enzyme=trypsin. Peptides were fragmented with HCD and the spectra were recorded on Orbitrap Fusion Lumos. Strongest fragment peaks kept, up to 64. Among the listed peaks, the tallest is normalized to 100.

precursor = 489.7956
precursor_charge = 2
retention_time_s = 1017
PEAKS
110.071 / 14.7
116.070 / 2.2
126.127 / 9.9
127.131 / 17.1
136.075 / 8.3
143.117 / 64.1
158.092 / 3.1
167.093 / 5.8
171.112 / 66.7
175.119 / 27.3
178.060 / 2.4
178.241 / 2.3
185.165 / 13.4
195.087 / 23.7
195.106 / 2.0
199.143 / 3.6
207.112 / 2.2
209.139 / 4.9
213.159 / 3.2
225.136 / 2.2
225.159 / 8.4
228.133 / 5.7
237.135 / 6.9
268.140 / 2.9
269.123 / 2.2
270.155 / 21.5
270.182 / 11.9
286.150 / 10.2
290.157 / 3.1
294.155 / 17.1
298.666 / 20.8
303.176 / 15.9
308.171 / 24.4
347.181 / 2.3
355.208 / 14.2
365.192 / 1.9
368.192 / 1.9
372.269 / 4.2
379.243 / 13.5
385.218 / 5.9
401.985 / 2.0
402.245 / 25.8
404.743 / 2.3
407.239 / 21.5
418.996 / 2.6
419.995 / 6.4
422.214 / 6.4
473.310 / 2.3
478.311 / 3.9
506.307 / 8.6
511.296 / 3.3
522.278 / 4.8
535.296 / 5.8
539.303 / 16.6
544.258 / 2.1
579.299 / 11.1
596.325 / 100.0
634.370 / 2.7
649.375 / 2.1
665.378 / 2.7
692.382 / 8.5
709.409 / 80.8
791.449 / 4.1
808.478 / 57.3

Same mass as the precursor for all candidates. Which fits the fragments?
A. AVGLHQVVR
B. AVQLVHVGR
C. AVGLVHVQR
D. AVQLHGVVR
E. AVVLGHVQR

Candidate E: AVVLGHVQR.

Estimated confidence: very strong, 99%
Explained peaks:
- H immonium, 110.071
- a2+, 143.117
- y1-NH3+, 158.092
- internal-GH-CO, 167.093
- b2+, 171.112
- y1+, 175.119
- internal-VL-CO, 185.165
- internal-GH, 195.087
- internal-VV, 199.143
- internal-HV-CO, 209.139
- internal-VL, 213.159
- internal-VQ, 228.133
- internal-HV, 237.135
- y4++, 270.155
- b3+, 270.182
- y2-NH3+, 286.150
- internal-GHV, 294.155
- y5++, 298.666
- y2+, 303.176
- internal-LGH, 308.171
- y6++, 355.208
- internal-HVQ, 365.192
- y3-NH3+, 385.218
- y3+, 402.245
- y7++, 404.743
- internal-VLGH, 407.239
- internal-GHVQ, 422.214
- y4-NH3+, 522.278
- y4+, 539.303
- y5-NH3+, 579.299
- y5+, 596.325
- y6-NH3+, 692.382
- y6+, 709.409
- y7-NH3+, 791.449
- y7+, 808.478